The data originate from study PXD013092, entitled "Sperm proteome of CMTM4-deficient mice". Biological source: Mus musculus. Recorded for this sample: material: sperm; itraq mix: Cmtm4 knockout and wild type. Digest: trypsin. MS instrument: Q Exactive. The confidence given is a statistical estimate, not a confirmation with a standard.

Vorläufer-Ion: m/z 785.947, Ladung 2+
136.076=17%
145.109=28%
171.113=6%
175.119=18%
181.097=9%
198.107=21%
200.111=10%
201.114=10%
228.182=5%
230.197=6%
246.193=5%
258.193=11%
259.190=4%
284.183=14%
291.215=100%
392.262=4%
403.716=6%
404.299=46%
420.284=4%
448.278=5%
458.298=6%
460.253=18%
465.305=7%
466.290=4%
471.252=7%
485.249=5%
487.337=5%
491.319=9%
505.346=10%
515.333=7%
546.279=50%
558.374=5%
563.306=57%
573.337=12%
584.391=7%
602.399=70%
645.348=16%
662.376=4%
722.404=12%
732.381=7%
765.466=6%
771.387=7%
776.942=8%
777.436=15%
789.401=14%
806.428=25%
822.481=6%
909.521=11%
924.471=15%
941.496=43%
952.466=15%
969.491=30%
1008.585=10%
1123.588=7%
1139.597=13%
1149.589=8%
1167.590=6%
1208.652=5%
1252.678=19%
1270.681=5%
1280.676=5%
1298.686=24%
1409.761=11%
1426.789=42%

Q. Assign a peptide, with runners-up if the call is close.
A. [iTRAQ4plex]-RFDVSGYPTLK[iTRAQ4plex]
ID confidence: 0.99

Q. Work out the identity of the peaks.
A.
ion	m/z
y1	291.215
y4	602.399
b3	563.306
b3-NH3	546.279
y2	404.299
a7	941.496
b7	969.491
tag ion	145.109
b6	806.428
y10-H2O	1252.678
immonium Y	136.076
b4-NH3	645.348
b7-NH3	952.466
precursor-NH3++	777.436
b6-NH3	789.401
a9	1139.597
y7	909.521
y8	1008.585
y3	505.346
b9-H2O	1149.589
precursor-H2O++	776.942
y4-H2O	584.391
b5-NH3	732.381
b6++	403.716
b9	1167.590
y5	765.466
y6	822.481
b2	448.278
b10	1280.676
y3-H2O	487.337
b7++	485.249
y10	1270.681
a2	420.284
b4	662.376